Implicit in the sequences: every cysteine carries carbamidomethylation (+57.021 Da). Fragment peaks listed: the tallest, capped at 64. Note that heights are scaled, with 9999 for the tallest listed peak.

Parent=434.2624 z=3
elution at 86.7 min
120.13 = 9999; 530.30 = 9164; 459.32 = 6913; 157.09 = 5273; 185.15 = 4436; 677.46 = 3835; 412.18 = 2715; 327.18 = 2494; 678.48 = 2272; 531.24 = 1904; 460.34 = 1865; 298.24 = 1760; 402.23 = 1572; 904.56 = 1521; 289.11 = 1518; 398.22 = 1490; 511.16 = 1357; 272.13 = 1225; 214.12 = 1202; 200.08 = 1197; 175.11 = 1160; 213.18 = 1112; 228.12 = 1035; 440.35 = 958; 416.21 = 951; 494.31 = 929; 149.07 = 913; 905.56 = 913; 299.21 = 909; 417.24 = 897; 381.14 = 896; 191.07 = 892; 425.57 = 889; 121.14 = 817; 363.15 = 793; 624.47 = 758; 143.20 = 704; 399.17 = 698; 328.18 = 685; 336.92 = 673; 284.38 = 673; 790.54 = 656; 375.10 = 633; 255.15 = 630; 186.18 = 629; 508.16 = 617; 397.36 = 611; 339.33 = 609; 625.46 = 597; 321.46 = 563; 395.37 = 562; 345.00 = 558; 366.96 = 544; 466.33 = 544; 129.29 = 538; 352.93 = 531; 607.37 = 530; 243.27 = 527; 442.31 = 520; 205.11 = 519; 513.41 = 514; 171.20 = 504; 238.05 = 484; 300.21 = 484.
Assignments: {"175.11": "y1", "289.11": "y2", "402.23": "y3", "459.32": "y4", "530.30": "y5", "677.46": "y6", "339.33": "y6^2", "790.54": "y7", "904.56": "y8", "185.15": "b2", "298.24": "b3", "397.36": "b4", "624.47": "b6", "272.13": "y2-NH3", "494.31": "b5-NH3", "157.09": "y1-H2O or a2", "120.13": "immonium F", "460.34": "y4 iso1", "531.24": "y5 iso1", "905.56": "y8 iso1"}
Top candidate: AILVNIFAGINR - 99%
Modified residues: none
Formula: C60H101N17O15
Mass error: -0.7 ppm
Intensity explained: 60%
Cleavages seen: 10 of 11
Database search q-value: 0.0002
From protein: Succinate--CoA ligase [ADP-forming] subunit beta (mtkA, A0A1S1P402)
Protein's organism: Methylorubrum extorquens

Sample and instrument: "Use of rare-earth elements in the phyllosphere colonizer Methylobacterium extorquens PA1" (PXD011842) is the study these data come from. The sample was sourced from Methylorubrum extorquens PA1. The sample: strain: PA1; material: bacterial cells; setting: in planta (Arabidopsis thaliana phyllosphere). Protein cleavage by trypsin. Tandem mass spectra were obtained on Orbitrap Fusion by means of HCD fragmentation. Expect fragment mass errors of up to 0.5 m/z.